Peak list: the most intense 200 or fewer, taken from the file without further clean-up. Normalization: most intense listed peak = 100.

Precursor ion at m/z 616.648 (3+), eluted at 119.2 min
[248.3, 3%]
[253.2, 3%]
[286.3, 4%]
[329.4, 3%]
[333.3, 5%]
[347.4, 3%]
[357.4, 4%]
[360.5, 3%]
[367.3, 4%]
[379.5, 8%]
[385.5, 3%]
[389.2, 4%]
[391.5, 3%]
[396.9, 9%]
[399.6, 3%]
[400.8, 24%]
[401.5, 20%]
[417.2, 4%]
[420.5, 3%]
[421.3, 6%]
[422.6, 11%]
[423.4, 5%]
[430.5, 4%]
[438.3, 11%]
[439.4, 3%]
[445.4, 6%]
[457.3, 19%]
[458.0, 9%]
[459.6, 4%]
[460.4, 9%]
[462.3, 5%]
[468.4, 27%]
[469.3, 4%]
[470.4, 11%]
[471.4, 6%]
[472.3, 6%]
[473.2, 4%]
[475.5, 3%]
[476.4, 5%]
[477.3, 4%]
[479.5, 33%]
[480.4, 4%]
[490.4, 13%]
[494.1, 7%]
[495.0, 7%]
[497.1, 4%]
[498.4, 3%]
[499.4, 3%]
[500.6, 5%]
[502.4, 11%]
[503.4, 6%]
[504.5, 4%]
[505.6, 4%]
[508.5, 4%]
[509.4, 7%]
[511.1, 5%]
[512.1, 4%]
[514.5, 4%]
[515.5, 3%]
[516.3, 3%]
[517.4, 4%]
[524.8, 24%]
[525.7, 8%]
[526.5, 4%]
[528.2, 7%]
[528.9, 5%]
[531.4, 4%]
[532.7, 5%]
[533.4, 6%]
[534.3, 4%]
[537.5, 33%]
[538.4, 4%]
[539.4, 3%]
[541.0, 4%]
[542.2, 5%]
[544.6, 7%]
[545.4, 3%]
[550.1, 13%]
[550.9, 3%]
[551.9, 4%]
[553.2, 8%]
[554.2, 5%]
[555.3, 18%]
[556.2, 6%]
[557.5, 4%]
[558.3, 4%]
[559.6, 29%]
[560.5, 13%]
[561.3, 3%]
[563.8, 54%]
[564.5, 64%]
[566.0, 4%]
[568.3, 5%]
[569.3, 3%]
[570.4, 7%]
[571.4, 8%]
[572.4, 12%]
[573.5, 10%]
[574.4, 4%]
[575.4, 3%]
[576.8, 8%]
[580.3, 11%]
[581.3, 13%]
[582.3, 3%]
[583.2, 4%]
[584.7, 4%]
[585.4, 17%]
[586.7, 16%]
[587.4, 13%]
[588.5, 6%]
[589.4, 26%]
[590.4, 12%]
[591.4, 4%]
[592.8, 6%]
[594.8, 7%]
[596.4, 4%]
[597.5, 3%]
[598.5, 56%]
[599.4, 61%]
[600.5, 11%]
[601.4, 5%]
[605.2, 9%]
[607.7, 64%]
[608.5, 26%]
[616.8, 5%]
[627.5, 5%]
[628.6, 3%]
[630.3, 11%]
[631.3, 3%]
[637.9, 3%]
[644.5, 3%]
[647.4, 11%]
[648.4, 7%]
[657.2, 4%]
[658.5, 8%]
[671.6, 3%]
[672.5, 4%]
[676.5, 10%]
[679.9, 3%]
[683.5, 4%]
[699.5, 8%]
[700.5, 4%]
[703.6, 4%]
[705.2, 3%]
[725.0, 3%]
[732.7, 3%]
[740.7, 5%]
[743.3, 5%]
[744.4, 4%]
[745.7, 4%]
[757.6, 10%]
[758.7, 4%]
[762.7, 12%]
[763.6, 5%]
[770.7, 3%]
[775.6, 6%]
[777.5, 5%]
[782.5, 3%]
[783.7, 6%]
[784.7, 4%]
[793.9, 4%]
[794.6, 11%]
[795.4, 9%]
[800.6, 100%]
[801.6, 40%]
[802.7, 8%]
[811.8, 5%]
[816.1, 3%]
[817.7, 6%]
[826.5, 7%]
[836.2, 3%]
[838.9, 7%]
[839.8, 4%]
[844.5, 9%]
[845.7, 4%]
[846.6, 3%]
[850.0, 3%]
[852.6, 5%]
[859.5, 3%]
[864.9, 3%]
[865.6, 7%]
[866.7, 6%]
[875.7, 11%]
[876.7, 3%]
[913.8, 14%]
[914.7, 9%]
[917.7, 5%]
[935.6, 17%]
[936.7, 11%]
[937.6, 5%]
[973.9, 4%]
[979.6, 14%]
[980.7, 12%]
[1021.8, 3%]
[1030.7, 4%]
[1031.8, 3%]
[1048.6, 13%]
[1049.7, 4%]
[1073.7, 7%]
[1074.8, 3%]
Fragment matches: 476.4 y4, 703.6 y6, 800.6 y7, 913.8 y8, 1073.7 y9, 537.5 y9 2+, 490.4 b4, 589.4 b5, 676.5 b6, 775.6 b7, 935.6 b8, 468.4 b8 2+, 1048.6 b9, 658.5 b6-H2O, 564.5 b10-H2O 2+, 630.3 b11 2+ or y11 2+, 801.6 y7 M+1, 914.7 y8 M+1, 936.7 b8 M+1, 1049.7 b9 M+1, 1074.8 y9 M+1
Shortlist:
  SC[+57.0215]E[+14.0157]VVSVC[+57.0215]LPLNLDTK, 40%
  none of these, 60%

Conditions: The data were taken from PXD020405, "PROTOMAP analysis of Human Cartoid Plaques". The sample comes from Homo sapiens. The study compares the proteome of ruptured (ulcerated) regions of human carotid atherosclerotic plaques with stable plaque tissue from the same specimens, using the PROTOMAP approach. Sample conditions: material: carotid atherosclerotic plaque tissue; clinical group: carotid atherosclerosis; method: SDS-PAGE in-gel tryptic digest, label-free LC-MS/MS; fraction: gel band 7. For digestion, trypsin was used. Fragmentation was done with CID. MS2 resolution: low (0.5 m/z tolerance).